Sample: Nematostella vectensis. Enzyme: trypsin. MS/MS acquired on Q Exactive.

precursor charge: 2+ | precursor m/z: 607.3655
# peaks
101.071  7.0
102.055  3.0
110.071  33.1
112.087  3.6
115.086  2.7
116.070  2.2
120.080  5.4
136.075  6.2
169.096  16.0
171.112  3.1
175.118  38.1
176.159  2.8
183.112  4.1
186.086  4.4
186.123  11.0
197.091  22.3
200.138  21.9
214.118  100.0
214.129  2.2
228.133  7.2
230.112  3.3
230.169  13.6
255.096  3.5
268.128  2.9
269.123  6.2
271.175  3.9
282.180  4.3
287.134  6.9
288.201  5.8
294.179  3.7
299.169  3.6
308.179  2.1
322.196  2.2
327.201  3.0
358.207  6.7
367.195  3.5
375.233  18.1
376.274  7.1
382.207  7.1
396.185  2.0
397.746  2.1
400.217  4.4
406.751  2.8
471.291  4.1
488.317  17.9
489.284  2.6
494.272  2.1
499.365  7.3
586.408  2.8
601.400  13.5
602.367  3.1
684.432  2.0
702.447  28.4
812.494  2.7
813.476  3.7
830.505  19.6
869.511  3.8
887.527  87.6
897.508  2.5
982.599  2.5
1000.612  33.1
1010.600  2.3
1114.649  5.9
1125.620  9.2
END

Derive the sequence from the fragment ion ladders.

The precursor sits at m/z 607.3655 with charge 2+, so the neutral mass is 1212.716 Da.

y ions: C-terminus first, starting mass water plus a proton (19.018):
y1 175.118: +156.100 = R
y2 288.201: +113.083 = L/I
y3 375.233: +87.032 = S
y4 488.317: +113.084 = L/I
y5 601.400: +113.083 = L/I
y6 702.447: +101.047 = T
y7 830.505: +128.058 = Q
y8 887.527: +57.022 = G
y9 1000.612: +113.085 = L/I
y10 1114.649: +114.037 = N
Remainder from the last y ion to MH+: 99.07 = V

From a start of one proton (1.007), the b ions read from the N-terminal end:
b2 214.118: +213.111 = a mass that would fit G + R, or N + V
b3 327.201: +113.083 = L/I

The match is VNIGQTIISIR (calculated mass 1212.719 Da). The masses do not tell L from I, so that choice is not read from the ladders.

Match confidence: 99%
Assigned peaks:
mz,ion
101.071,immonium Q
112.087,immonium R-NH3
171.112,int(IG)
175.118,y1
186.086,int(GQ)
186.123,a2
197.091,b2-NH3
200.138,int(NI-CO)
214.118,b2
228.133,int(NI)
230.112,int(QT)
269.123,int(GQT-H2O)
271.175,y2-NH3
287.134,int(GQT)
288.201,y2
299.169,int(IGQ)
327.201,b3
358.207,y3-NH3
367.195,b4-NH3
375.233,y3
400.217,int(IGQT)
406.751,y7-H2O++
471.291,y4-NH3
488.317,y4
494.272,b5-H2O
601.400,y5
684.432,y6-H2O
702.447,y6
812.494,y7-H2O
813.476,y7-NH3
830.505,y7
869.511,y8-H2O
887.527,y8
982.599,y9-H2O
1000.612,y9
1114.649,y10